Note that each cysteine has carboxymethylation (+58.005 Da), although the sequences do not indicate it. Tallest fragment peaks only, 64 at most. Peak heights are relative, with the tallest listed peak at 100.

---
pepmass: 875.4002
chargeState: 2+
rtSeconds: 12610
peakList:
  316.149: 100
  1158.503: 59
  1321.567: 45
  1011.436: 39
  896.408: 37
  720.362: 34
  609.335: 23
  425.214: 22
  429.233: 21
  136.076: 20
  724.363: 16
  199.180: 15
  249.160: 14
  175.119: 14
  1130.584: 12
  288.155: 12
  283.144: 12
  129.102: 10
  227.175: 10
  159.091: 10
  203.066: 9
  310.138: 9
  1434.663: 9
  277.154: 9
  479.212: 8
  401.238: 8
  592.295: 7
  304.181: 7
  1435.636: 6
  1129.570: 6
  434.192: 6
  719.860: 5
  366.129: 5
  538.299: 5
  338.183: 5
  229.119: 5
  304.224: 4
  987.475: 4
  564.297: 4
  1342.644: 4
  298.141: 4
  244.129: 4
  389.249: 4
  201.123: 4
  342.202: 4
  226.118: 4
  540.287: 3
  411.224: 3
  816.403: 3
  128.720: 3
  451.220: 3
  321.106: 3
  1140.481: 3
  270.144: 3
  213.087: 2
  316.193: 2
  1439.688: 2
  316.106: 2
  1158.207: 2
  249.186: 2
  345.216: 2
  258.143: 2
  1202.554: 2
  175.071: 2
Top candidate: SDILYFDGDDAISYR
Match confidence: 99%
Monoisotopic mass: 1748.7893 Da; Share of listed intensity explained: 72%; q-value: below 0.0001
Interpreted peaks: 136.08 (Y immonium); 175.07 (a2); 175.12 (y1); 199.18 (int. IL-28); 201.12 (int. IS); 203.07 (b2); 227.18 (int. IL); 229.12 (int. DI); 249.16 (int. LY-28); 277.15 (int. LY); 288.16 (a3); 298.14 (b3-18); 316.15 (b3); 338.18 (y2); 342.20 (int. DIL); 401.24 (a4); 411.22 (b4-18); 425.21 (y3); 429.23 (b4); 538.30 (y4); 592.30 (b5); 609.34 (y5); 724.36 (y6); 896.41 (y8); 1011.44 (y9); 1158.50 (y10); 1321.57 (y11); 1434.66 (y12)

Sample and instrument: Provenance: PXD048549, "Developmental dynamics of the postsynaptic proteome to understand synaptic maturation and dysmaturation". Organisms in this study: Callithrix jacchus and Mus musculus. Sample conditions: health: normal; time: adult; extract: postsynaptic density fraction. Digestion enzyme: trypsin. Fragmentation was carried out by HCD, with Q Exactive HF-X as the instrument.